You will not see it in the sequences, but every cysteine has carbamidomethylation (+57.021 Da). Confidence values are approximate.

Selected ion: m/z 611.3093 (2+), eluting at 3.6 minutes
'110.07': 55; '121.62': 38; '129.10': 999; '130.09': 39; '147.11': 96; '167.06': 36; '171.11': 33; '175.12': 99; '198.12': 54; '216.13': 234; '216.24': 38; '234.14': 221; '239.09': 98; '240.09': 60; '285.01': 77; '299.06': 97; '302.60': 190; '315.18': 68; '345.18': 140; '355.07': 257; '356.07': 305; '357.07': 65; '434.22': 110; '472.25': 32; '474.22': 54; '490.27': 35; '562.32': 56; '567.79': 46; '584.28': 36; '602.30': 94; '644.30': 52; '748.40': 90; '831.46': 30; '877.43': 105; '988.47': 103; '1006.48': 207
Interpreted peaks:
  147.11 y1
  234.14 y2
  434.22 y4
  562.32 y5
  748.40 y6
  1006.48 y8
  567.79 y9(2+)
  216.13 b2
  345.18 b3
  474.22 b4
  988.47 b8
  129.10 y1-H2O
  130.09 y1-NH3
  198.12 b2-H2O
  602.30 precursor-H2O(2+)
Top hit: SKEEWKAESK, 99%
Mods: none
Mass error: +0.3 ppm
Share of listed intensity explained: 58%
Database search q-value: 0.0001
Protein: Large ribosomal subunit protein uL18 C-terminal eukaryotes domain-containing protein (ASPBRDRAFT_205847, A0A1L9UQ42)
Location: 270-279

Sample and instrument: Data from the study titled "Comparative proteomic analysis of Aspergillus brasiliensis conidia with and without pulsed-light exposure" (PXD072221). Taxon: Aspergillus brasiliensis CBS 101740. The protein sample was treated with trypsin for digestion. The measurements were made on Q Exactive HF.